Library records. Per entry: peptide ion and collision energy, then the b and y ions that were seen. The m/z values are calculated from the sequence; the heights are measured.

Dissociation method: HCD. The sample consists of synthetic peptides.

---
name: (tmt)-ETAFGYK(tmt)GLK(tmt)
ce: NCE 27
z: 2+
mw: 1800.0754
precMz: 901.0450
peak_list:
- [359.213, 719, "b1"]
- [376.276, 889, "y1"]
- [460.260, 420, "b2"]
- [531.298, 589, "b3"]
- [546.381, 539, "y3"]
- [562.366, 180, "y6++"]
- [628.358, 160, "b7++"]
- [635.900, 250, "y7++"]
- [671.418, 320, "y8++"]
- [678.366, 659, "b4"]
- [713.411, 450, "b9++"]
- [721.942, 999, "y9++"]
- [735.387, 160, "b5"]
- [898.451, 210, "b6"]
- [903.639, 310, "y4"]
- [1123.724, 480, "y6"]
- [1255.709, 240, "b7"]
- [1270.792, 260, "y7"]
- [1312.730, 140, "b8"]
- [1341.829, 170, "y8"]
- [1425.814, 270, "b9"]
- [1442.877, 280, "y9"]

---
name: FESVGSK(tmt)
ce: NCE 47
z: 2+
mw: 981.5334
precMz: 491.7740
peak_list:
- [277.118, 480, "b2"]
- [364.150, 50, "b3"]
- [376.276, 360, "y1"]
- [463.308, 220, "y2"]
- [520.329, 999, "y3"]
- [619.398, 130, "y4"]
- [706.430, 170, "y5"]

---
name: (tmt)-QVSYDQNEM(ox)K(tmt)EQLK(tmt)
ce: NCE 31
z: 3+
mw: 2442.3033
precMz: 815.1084
peak_list:
- [358.229, 999, "b1"]
- [376.276, 500, "y1"]
- [457.297, 500, "b2"]
- [489.360, 250, "y2"]
- [544.329, 250, "b3"]
- [617.418, 250, "y3"]
- [746.461, 250, "y4"]
- [811.453, 500, "y9++"]
- [822.419, 999, "b5"]
- [994.014, 250, "y12++"]
- [1043.548, 250, "y13++"]
- [1193.564, 250, "b8"]

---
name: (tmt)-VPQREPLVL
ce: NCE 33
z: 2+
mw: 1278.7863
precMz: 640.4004
peak_list:
- [132.102, 10, "y1"]
- [231.170, 80, "y2"]
- [329.239, 999, "b1"]
- [355.729, 70, "b4++"]
- [420.250, 230, "b5++"]
- [426.291, 10, "b2"]
- [441.307, 40, "y4"]
- [468.777, 30, "b6++"]
- [476.285, 20, "y8++"]
- [525.319, 300, "b7++"]
- [554.350, 30, "b3"]
- [574.853, 669, "b8++"]
- [710.451, 20, "b4"]
- [839.494, 40, "b5"]
- [951.562, 989, "y8"]
- [1049.630, 60, "b7"]

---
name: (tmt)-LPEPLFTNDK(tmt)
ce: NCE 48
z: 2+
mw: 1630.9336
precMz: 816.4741
peak_list:
- [343.254, 999, "b1"]
- [376.276, 969, "y1"]
- [440.307, 80, "b2"]
- [491.303, 150, "y2"]
- [569.350, 150, "b3"]
- [605.346, 160, "y3"]
- [666.402, 20, "b4"]
- [706.393, 180, "y4"]
- [779.486, 30, "b5"]
- [853.462, 120, "y5"]
- [966.546, 30, "y6"]
- [1063.599, 50, "y7"]

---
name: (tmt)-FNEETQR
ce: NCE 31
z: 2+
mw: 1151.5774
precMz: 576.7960
peak_list:
- [175.119, 769, "y1"]
- [303.178, 50, "y2"]
- [377.239, 180, "b1"]
- [404.225, 569, "y3"]
- [491.282, 180, "b2"]
- [533.268, 370, "y4"]
- [620.324, 619, "b3"]
- [749.367, 999, "b4"]
- [776.353, 330, "y6"]
- [850.414, 529, "b5"]
- [978.473, 470, "b6"]

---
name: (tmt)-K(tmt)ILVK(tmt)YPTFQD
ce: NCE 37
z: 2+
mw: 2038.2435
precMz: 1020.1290
peak_list:
- [134.045, 20, "y1"]
- [262.103, 70, "y2"]
- [409.172, 50, "y3"]
- [587.428, 869, "b1"]
- [607.272, 190, "y5"]
- [635.465, 999, "b5++"]
- [700.512, 420, "b2"]
- [716.997, 839, "b6++"]
- [765.523, 50, "b7++"]
- [770.336, 100, "y6"]
- [813.596, 569, "b3"]
- [816.047, 360, "b8++"]
- [889.581, 110, "b9++"]
- [912.665, 480, "b4"]
- [953.610, 170, "b10++"]
- [1127.593, 130, "y7"]
- [1226.662, 50, "y8"]
- [1269.922, 130, "b5"]
- [1339.746, 70, "y9"]
- [1432.986, 60, "b6"]
- [1452.830, 40, "y10"]

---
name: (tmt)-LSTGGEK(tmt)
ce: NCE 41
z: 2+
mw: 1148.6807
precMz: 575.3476
peak_list:
- [343.254, 749, "b1"]
- [376.276, 769, "y1"]
- [430.286, 380, "b2"]
- [505.318, 130, "y2"]
- [531.334, 210, "b3"]
- [562.340, 230, "y3"]
- [588.355, 140, "b4"]
- [619.361, 529, "y4"]
- [645.377, 170, "b5"]
- [720.409, 380, "y5"]
- [774.419, 240, "b6"]
- [807.441, 999, "y6"]

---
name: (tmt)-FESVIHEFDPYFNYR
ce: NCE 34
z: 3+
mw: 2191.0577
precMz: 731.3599
peak_list:
- [175.119, 100, "y1"]
- [338.182, 30, "y2"]
- [377.239, 30, "b1"]
- [430.208, 60, "y6++"]
- [452.225, 40, "y3"]
- [471.766, 629, "b6++"]
- [506.281, 60, "b2"]
- [536.287, 659, "b7++"]
- [593.313, 180, "b3"]
- [599.294, 60, "y4"]
- [609.821, 100, "b8++"]
- [667.335, 579, "b9++"]
- [692.382, 689, "b4"]
- [694.307, 150, "y10++"]
- [715.861, 20, "b10++"]
- [750.849, 10, "y11++"]
- [762.357, 50, "y5"]
- [797.393, 20, "b11++"]
- [805.466, 819, "b5"]
- [859.410, 999, "y6"]
- [942.525, 20, "b6"]
- [974.437, 120, "y7"]
- [1121.505, 160, "y8"]
- [1250.548, 130, "y9"]
- [1333.663, 10, "b9"]
- [1387.607, 30, "y10"]

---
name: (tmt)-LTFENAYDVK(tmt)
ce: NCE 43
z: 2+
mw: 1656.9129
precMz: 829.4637
peak_list:
- [343.254, 899, "b1"]
- [376.276, 769, "y1"]
- [444.302, 609, "b2"]
- [475.344, 999, "y2"]
- [590.371, 220, "y3"]
- [591.370, 240, "b3"]
- [720.413, 310, "b4"]
- [753.434, 130, "y4"]
- [824.472, 80, "y5"]
- [834.456, 320, "b5"]
- [905.493, 150, "b6"]
- [938.514, 70, "y6"]
- [1067.557, 40, "y7"]
- [1068.556, 60, "b7"]
- [1183.583, 200, "b8"]
- [1214.625, 30, "y8"]
- [1282.652, 20, "b9"]
- [1315.673, 40, "y9"]

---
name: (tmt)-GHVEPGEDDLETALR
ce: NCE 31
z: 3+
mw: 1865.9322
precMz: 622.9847
peak_list:
- [175.119, 50, "y1"]
- [212.629, 40, "b2++"]
- [262.163, 130, "b3++"]
- [287.192, 20, "b1"]
- [288.203, 30, "y2"]
- [326.684, 340, "b4++"]
- [359.240, 50, "y3"]
- [375.211, 80, "b5++"]
- [403.722, 50, "b6++"]
- [424.251, 450, "b2"]
- [460.288, 150, "y4"]
- [468.243, 40, "b7++"]
- [523.319, 250, "b3"]
- [525.756, 30, "b8++"]
- [583.270, 140, "b9++"]
- [589.330, 210, "y5"]
- [608.296, 999, "y11++"]
- [639.812, 20, "b10++"]
- [652.362, 929, "b4"]
- [702.414, 180, "y6"]
- [817.441, 160, "y7"]
- [932.468, 220, "y8"]
- [935.478, 20, "b7"]
- [1061.511, 100, "y9"]
- [1118.532, 250, "y10"]
- [1165.532, 10, "b9"]
- [1215.585, 420, "y11"]

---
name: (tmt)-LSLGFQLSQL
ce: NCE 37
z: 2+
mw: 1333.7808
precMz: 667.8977
peak_list:
- [132.102, 50, "y1"]
- [260.160, 90, "y2"]
- [343.254, 120, "b1"]
- [347.193, 50, "y3"]
- [430.286, 140, "b2"]
- [543.370, 200, "b3"]
- [600.392, 999, "b4"]
- [747.460, 589, "b5"]
- [875.519, 859, "b6"]
- [988.603, 160, "b7"]
- [1075.635, 70, "b8"]

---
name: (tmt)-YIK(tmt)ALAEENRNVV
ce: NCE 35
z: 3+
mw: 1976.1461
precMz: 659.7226
peak_list:
- [217.155, 73, "y2"]
- [393.234, 472, "b1"]
- [432.291, 400, "b3++"]
- [467.810, 654, "b4++"]
- [506.318, 218, "b2"]
- [524.352, 999, "b5++"]
- [559.871, 545, "b6++"]
- [601.342, 672, "y5"]
- [624.392, 690, "b7++"]
- [688.913, 672, "b8++"]
- [730.384, 236, "y6"]
- [736.425, 254, "y11++"]
- [745.935, 327, "b9++"]
- [792.967, 327, "y12++"]
- [859.427, 145, "y7"]
- [930.464, 345, "y8"]
- [1043.548, 200, "y9"]
- [1114.585, 127, "y10"]

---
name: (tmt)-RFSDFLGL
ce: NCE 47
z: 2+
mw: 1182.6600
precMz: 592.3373
peak_list:
- [132.102, 120, "y1"]
- [189.123, 70, "y2"]
- [368.203, 999, "b4++"]
- [386.271, 40, "b1"]
- [441.737, 30, "b5++"]
- [620.372, 20, "b3"]
- [735.399, 200, "b4"]
- [882.467, 20, "b5"]